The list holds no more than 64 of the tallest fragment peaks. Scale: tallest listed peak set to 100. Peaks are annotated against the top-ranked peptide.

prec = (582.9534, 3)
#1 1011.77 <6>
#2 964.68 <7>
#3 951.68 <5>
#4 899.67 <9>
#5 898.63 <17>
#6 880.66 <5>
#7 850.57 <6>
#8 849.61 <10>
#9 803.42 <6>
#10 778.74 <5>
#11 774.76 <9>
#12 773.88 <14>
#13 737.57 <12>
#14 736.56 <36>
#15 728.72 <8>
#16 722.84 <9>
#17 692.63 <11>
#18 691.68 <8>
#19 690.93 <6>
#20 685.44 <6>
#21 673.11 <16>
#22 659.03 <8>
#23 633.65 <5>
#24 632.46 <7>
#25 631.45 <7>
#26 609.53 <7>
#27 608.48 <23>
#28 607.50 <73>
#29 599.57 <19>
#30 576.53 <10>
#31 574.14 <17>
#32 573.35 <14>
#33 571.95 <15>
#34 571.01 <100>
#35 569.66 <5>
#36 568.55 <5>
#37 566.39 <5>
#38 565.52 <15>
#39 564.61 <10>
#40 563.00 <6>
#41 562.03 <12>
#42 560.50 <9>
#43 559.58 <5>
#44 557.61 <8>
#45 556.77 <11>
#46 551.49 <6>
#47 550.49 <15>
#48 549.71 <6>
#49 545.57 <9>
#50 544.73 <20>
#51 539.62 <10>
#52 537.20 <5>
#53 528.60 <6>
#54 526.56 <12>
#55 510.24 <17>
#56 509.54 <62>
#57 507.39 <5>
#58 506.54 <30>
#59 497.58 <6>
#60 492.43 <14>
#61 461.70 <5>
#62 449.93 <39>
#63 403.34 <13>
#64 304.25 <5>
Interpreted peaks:
403.34,y3
449.93,b9 2+
492.43,b5
506.54,b10 2+
550.49,y4
551.49,y4 isotope
556.77,y9 2+
562.03,b11-H2O 2+
571.01,b11 2+
599.57,b12 2+
607.50,y5
673.11,b13 2+
722.84,b14 2+
736.56,y6
737.57,y6 isotope
849.61,y7
850.57,y7 isotope
898.63,b9
899.67,b9 isotope
964.68,y8
1011.77,b10
Rank 1: PGSHLGSFDLEGFVER - 0.99
Modifications: none | Molecular formula: C78H115N21O25 | Error: +0.6 ppm | Bonds covered: 9 of 15 | Neutral mass: 1745.838 Da

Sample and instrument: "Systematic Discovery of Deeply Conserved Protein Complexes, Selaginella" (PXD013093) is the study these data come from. Derived from Selaginella moellendorffii. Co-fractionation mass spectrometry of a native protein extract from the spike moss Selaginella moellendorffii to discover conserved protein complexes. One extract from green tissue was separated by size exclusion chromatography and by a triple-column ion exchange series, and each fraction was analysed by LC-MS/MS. Experimental condition: run type: fraction series; material: green tissue; extract: native protein extract, size exclusion chromatography; fraction: SEC fraction 23. Proteins were proteolysed with trypsin. Instrument of acquisition: Orbitrap Fusion Lumos. MS2 resolution: low (0.5 m/z tolerance).